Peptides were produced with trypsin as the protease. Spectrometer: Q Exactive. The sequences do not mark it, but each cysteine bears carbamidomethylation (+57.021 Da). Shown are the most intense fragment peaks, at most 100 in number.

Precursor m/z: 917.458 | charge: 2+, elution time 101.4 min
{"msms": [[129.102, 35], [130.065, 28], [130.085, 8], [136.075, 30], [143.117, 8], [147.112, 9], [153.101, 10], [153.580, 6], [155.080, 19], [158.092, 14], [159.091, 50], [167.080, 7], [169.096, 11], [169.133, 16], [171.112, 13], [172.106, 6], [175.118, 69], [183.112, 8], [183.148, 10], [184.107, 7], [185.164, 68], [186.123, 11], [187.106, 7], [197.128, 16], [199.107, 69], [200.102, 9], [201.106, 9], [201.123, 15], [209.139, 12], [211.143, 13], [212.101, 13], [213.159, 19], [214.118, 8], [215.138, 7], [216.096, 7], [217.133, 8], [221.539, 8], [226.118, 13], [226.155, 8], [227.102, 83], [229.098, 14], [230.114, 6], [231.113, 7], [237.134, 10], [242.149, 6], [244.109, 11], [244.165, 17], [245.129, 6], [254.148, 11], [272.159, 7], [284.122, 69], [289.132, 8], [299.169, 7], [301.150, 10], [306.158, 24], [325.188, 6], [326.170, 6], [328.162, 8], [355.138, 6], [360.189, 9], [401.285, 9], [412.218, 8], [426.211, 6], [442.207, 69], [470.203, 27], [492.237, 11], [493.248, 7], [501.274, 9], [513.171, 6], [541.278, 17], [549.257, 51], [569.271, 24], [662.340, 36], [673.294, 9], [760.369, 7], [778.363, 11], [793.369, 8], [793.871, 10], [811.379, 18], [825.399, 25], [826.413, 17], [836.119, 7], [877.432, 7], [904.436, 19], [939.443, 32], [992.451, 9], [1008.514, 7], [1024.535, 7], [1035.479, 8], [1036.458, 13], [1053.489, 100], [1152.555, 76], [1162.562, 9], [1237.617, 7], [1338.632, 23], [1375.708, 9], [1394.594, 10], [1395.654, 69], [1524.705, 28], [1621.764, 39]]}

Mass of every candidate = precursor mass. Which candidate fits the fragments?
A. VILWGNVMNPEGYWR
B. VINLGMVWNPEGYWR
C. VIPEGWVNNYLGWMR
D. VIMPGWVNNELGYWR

Final answer: C, VIPEGWVNNYLGWMR. Ion matches (b and y): 4 for A, 4 for B, 15 for C and 4 for D.

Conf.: 99%
Fragment annotation: 175.118 [y1], 306.158 [y2], 492.237 [y3], 549.257 [y4], 662.340 [y5], 825.399 [y6], 939.443 [y7], 1053.489 [y8], 1152.555 [y9], 1338.632 [y10], 1395.654 [y11], 1524.705 [y12], 1621.764 [y13], 811.379 [y13++], 213.159 [b2], 158.092 [y1-NH3], 289.132 [y2-NH3], 1036.458 [y8-NH3], 185.164 [a2], 143.117 [internal LG-CO], 171.112 [internal LG], 183.148 [internal IP-CO], 186.123 [internal VN-CO], 199.107 [internal PE-CO], 211.143 [internal IP], 214.118 [internal VN], 227.102 [internal PE], 244.109 [internal GW], 284.122 [internal PEG], 328.162 [internal VNN], 470.203 [internal PEGW], 569.271 [internal PEGWV], 136.075 [Imm-Y], 159.091 [Imm-W]